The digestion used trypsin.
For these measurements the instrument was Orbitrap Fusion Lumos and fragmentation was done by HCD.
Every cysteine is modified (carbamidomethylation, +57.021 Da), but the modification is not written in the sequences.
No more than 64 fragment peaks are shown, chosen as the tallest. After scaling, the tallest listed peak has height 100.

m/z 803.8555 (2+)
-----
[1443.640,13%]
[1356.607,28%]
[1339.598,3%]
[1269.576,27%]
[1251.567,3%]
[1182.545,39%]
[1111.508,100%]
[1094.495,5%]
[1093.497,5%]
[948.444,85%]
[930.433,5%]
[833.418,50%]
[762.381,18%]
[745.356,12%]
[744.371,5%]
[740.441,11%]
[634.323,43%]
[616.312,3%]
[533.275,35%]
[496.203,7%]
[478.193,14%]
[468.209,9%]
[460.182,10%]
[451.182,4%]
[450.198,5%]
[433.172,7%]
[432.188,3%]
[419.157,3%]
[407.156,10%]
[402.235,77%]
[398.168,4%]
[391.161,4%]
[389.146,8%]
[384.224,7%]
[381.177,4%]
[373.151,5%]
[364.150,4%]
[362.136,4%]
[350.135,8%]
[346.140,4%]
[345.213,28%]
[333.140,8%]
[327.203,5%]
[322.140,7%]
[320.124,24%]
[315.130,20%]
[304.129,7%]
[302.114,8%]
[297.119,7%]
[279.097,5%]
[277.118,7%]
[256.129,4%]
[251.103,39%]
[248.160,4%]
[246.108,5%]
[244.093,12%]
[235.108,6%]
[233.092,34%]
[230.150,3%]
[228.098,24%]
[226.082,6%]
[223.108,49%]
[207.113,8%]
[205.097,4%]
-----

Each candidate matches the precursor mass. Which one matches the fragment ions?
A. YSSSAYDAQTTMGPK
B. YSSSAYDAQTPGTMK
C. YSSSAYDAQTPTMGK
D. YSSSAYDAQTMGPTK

D: YSSSAYDAQTMGPTK. Matching b and y ions: 12 for A, 12 for B, 12 for C and 15 for D.

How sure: 99%
Explained peaks: 207.113 -> int AY-CO; 223.108 -> a2; 228.098 -> int SSA-H2O; 230.150 -> y2-H2O; 233.092 -> b2-H2O; 235.108 -> int AY; 246.108 -> int SSA; 248.160 -> y2; 251.103 -> b2; 256.129 -> int GPT; 279.097 -> int YD; 304.129 -> int SAY-H2O; 315.130 -> int DAQ; 320.124 -> b3-H2O; 322.140 -> int SAY; 327.203 -> y3-H2O; 333.140 -> int SSSA; 345.213 -> y3; 350.135 -> int AYD; 384.224 -> y4-H2O; 402.235 -> y4; 407.156 -> b4-H2O; 432.188 -> int AQTM; 468.209 -> a5; 478.193 -> b5-H2O; 496.203 -> b5; 533.275 -> y5; 616.312 -> y6-H2O; 634.323 -> y6; 744.371 -> y7-H2O; 745.356 -> y7-NH3; 762.381 -> y7; 833.418 -> y8; 930.433 -> y9-H2O; 948.444 -> y9; 1093.497 -> y10-H2O; 1094.495 -> y10-H2O isotope; 1111.508 -> y10; 1182.545 -> y11; 1251.567 -> y12-H2O; 1269.576 -> y12; 1356.607 -> y13; 1443.640 -> y14